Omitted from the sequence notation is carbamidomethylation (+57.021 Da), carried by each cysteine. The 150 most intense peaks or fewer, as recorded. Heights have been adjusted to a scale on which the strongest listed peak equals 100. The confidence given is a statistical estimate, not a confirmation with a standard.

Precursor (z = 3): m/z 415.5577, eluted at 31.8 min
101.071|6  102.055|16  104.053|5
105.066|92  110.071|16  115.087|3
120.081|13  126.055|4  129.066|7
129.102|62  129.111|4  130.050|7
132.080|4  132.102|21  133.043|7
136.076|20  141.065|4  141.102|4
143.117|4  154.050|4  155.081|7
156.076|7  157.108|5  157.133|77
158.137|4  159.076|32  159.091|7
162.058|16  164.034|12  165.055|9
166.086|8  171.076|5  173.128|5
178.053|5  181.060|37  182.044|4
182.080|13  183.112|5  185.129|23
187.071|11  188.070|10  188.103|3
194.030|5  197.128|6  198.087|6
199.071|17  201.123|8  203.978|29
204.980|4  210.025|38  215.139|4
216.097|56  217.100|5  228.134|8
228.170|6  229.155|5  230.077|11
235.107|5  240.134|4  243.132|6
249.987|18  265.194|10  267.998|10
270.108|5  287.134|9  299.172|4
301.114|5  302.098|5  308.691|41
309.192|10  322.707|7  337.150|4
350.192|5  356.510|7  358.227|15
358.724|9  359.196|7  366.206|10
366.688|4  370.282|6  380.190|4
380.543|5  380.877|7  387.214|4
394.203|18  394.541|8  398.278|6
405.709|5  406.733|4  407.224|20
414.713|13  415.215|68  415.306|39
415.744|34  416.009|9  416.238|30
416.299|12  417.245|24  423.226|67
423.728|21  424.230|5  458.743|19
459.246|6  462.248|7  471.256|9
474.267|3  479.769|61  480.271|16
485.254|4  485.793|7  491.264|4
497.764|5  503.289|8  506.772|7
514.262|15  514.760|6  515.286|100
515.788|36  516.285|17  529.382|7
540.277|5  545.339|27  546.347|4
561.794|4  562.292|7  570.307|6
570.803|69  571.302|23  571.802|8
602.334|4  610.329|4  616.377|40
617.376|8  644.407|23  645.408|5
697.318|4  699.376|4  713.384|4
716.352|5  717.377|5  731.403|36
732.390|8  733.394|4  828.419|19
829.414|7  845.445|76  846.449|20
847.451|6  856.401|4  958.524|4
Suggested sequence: SQALNDAKREL - 0.99
Calculated monoisotopic mass: 1243.6521 Da
Mass error: -0.6 ppm
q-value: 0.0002
Order taken from the database: S1-Q2, R9-E10
Annotation: y9 2+ at 515.286, internal AL-CO at 157.133, y7 at 845.445, y10-NH3 2+ at 570.803, y7 2+ at 423.226, y8 2+ at 479.769, b2 at 216.097, y5 2+ at 308.691, y5 at 616.377, y6 at 731.403, y9 2+ iso1 at 515.788, internal DA-CO at 159.076, y4 at 545.339, y10-NH3 2+ iso1 at 571.302, internal AL at 185.129, y1 at 132.102, y7 2+ iso1 at 423.728, y7 iso1 at 846.449, b8 at 828.419, b2-NH3 at 199.071, y9 2+ iso2 at 516.285, imm E at 102.055, y8 2+ iso1 at 480.271, b5 at 514.262, internal ND at 230.077, internal DA at 187.071, y5 2+ iso1 at 309.192, y6 2+ at 366.206, y8-NH3 2+ at 471.256, b3 at 287.134, y5 iso1 at 617.376, y10-NH3 2+ iso2 at 571.802, internal LN at 228.134, y9-NH3 2+ at 506.772, y7 iso2 at 847.451, y2-H2O at 243.132, b2-H2O at 198.087, y10-H2O 2+ at 570.307, imm Q at 101.071, y7 2+ iso2 at 424.230, b2 iso1 at 217.100, b3-NH3 at 270.108, b8-H2O 2+ at 405.709, internal NDA at 301.114, internal AL-CO iso1 at 158.137, y4 iso1 at 546.347, y8 at 958.524, internal ALN at 299.172, a2 at 188.103

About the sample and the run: Origin (species): Homo sapiens. Protein digestion was performed with chymotrypsin. Measured on Q Exactive Plus (HCD).